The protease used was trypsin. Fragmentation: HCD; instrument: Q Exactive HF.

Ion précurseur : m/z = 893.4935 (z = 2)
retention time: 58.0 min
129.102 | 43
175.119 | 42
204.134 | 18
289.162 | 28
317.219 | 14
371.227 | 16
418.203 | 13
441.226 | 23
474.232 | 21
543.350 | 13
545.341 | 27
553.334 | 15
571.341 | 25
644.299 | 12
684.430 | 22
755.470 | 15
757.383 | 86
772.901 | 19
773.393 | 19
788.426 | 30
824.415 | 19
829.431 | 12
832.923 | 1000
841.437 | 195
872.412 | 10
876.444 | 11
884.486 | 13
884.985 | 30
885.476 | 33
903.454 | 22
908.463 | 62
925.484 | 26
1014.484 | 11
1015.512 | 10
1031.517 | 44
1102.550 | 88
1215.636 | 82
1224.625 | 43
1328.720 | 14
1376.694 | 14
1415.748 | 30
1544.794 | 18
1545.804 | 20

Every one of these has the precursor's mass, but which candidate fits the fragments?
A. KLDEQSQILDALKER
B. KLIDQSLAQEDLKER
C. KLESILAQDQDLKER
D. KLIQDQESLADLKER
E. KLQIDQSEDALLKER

C, which is KLESILAQDQDLKER. Matching b and y ions: 5 for A, 5 for B, 15 for C, 5 for D and 5 for E.

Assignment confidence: 0.99
Interpreted peaks: y1 (175.119); b3 (371.227); a5 (543.350); y4 (545.341); b5-H2O (553.334); b5 (571.341); b6 (684.430); b7 (755.470); y13++ (772.901); y6 (788.426); parent-H2O++ (884.486); parent-NH3++ (884.985); y7 (903.454); y8-NH3 (1014.484); y8 (1031.517); y9 (1102.550); y10 (1215.636); y11 (1328.720); y12 (1415.748); y13 (1544.794); y13 M+1 (1545.804)